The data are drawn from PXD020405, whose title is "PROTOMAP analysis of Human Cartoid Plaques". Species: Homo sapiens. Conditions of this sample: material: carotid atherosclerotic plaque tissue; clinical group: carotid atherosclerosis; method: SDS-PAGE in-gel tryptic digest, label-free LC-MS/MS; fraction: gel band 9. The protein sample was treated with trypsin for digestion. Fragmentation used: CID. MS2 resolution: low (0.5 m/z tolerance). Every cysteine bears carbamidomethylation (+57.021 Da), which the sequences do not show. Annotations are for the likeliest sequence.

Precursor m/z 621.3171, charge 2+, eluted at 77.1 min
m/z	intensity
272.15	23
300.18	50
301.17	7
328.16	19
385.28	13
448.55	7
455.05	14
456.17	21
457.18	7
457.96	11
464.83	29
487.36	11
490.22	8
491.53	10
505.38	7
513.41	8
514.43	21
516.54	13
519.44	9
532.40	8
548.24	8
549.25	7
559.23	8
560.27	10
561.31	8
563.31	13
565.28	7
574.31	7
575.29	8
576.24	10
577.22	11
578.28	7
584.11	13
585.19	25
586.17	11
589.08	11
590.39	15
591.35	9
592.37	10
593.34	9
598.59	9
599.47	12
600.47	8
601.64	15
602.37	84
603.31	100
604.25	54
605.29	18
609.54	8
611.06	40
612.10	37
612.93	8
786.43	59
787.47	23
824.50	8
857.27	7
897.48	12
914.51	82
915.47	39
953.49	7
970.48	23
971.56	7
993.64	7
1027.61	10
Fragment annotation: y(8) at 914.51, y(7) at 786.43, a(2) at 300.18, y(8) isotope at 915.47, y(2) at 272.15, y(7) isotope at 787.47, b(8) at 970.48, y(4) or y(9)^2+ at 514.43, b(3) at 456.17, b(2) at 328.16, y(3) at 385.28, y(8)-NH3 at 897.48, y(8)^2+ at 457.96, y(9) at 1027.61, b(4) at 513.41, y(9)-H2O^2+ at 505.38, b(8) isotope at 971.56, b(3) isotope at 457.18, b(7) at 857.27, b(8)-NH3 at 953.49
Matches:
- [+27.9949]-WLQGSQELPR | 90%
Modifications: formylation on the N-terminus
Precursor error: -0.3 ppm
Bond coverage: 6 of 9
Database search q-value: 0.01